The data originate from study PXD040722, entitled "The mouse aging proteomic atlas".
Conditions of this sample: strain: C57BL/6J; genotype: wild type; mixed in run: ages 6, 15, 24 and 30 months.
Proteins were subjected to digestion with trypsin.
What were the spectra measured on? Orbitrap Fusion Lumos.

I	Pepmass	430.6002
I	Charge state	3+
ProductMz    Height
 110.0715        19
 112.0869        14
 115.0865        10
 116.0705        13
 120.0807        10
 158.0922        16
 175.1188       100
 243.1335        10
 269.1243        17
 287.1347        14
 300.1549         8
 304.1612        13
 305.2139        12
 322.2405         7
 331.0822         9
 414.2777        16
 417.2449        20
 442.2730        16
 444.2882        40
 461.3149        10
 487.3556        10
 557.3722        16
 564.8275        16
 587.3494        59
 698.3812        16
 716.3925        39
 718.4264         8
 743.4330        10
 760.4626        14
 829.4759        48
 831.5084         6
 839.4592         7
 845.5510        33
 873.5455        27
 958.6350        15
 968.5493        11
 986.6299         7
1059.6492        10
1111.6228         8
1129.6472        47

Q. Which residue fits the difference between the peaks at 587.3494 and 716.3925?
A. The separation is 129.0431, consistent with glutamate (E) at residue mass 129.0426.

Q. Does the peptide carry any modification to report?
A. Yes, it has a TMTpro tag on the N-terminus.

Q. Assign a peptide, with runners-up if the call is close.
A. (tmtpro)-RIEGLIER
Assignment confidence: confident

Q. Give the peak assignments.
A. {"y1": 175.12, "y5": 587.35, "y7": 829.48, "y6": 716.39, "a5": 845.55, "b5": 873.55, "y3": 417.24, "y6-H2O": 698.38, "y1-NH3": 158.09, "b2-NH3": 557.37, "a6": 958.64, "b4": 760.46, "immonium R-NH3": 112.09, "y2-NH3": 287.13, "y2": 304.16, "intact tag": 305.21, "b4-NH3": 743.43, "b1": 461.31, "IE internal": 243.13, "IEG internal": 300.15, "b6": 986.63}

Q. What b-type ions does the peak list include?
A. b1, b4, b5 and b6.